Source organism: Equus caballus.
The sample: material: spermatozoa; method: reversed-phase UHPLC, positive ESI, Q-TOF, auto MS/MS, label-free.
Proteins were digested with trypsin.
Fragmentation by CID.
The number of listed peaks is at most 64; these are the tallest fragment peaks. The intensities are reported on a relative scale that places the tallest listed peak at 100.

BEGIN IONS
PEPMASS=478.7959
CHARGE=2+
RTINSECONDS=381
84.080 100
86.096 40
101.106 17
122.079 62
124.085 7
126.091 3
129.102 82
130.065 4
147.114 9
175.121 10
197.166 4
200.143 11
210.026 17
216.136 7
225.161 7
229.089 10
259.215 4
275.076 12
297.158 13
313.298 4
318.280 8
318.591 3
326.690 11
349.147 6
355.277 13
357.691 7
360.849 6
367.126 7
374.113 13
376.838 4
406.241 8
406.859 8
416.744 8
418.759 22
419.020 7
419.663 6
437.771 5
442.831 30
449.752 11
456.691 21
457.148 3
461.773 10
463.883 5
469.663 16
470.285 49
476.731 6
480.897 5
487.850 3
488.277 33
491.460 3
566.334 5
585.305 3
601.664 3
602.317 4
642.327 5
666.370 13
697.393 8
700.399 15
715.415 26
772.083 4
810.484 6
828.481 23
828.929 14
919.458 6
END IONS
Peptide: KLLNNNIK (prob. 99%)
PTMs: none | Monoisotopic mass: 955.5815 Da | Mass error: -4.4 ppm | Intensity explained: 48% | Source protein: Sperm equatorial segment protein 1 (SPESP1, A0A3Q2HFA8)
Ions assigned: y1 +K (147.114), y4 +NNI (488.277), y5 +N (602.317), y6 +L (715.415), y7 +L (828.481), b3 +KLL (355.277), b6 +NNN (697.393), b7 +I (810.484), y1-H2O (129.102), y5-NH3 (585.305), y7-NH3²⁺ (406.241), b2-NH3 (225.161), b5-NH3 (566.334), a1 (101.106), parent-NH3²⁺ (470.285), imm(K-NH3) (84.080), imm(L/I) (86.096)